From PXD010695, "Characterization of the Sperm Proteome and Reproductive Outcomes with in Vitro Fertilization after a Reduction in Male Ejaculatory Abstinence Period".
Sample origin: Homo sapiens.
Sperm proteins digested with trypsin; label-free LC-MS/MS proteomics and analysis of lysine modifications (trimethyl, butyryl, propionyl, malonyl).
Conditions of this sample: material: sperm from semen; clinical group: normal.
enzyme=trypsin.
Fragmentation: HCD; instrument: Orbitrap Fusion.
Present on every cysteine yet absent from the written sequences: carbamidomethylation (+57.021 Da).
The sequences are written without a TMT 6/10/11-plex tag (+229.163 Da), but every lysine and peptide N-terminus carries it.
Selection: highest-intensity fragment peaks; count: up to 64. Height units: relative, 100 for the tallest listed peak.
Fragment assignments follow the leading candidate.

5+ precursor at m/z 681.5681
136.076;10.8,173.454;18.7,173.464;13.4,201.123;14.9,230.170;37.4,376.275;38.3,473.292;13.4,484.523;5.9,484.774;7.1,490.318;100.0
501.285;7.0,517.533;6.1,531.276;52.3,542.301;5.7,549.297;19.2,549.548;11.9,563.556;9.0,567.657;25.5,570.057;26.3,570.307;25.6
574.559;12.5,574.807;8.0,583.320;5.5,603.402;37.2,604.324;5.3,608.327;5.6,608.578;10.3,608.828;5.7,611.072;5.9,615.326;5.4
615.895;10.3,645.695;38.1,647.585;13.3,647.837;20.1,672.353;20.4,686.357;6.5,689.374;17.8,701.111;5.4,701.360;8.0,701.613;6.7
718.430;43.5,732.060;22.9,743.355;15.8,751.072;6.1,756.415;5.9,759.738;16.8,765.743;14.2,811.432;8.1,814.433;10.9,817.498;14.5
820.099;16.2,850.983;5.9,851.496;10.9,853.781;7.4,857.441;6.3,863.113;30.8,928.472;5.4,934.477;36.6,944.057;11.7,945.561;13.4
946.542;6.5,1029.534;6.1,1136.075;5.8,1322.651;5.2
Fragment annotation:
y1 +K 376.275
y2 +N 490.318
y3 +L 603.402
y4 +D 718.430
y5 +V 817.498
y6 +E 946.542
b2 +WD 531.276
b4 +PD 743.355
b8^2+ 672.353
b9^2+ +K 850.983
b9^3+ 567.657
b11^3+ +PH 645.695
b12^3+ +M 689.374
b13^3+ +Q 732.060
b14^3+ +T 765.743
b15^3+ +Y 820.099
b16^3+ +E 863.113
b18^3+ +VD 934.477
y2-NH3 473.292
b5-NH3^2+ 542.301
imm(Y) 136.076
whole tag 230.170
Ranking:
* WDPDKAGDKPHMQTYEVDLNK | 99%
Modified residues: only the fixed ones
Chemical formula: C141[13C]16H243N33[15N]4O44S
Intensity explained: 59%
Backbone bonds with an ion: 14 of 20
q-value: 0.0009
Source protein: Succinate dehydrogenase [ubiquinone] iron-sulfur subunit, mitochondrial (SDHB, P21912)
Observed mass: 3402.804 Da
Residues whose order the peaks leave open: W1-D2, P3-D4, K5-D8, P10-H11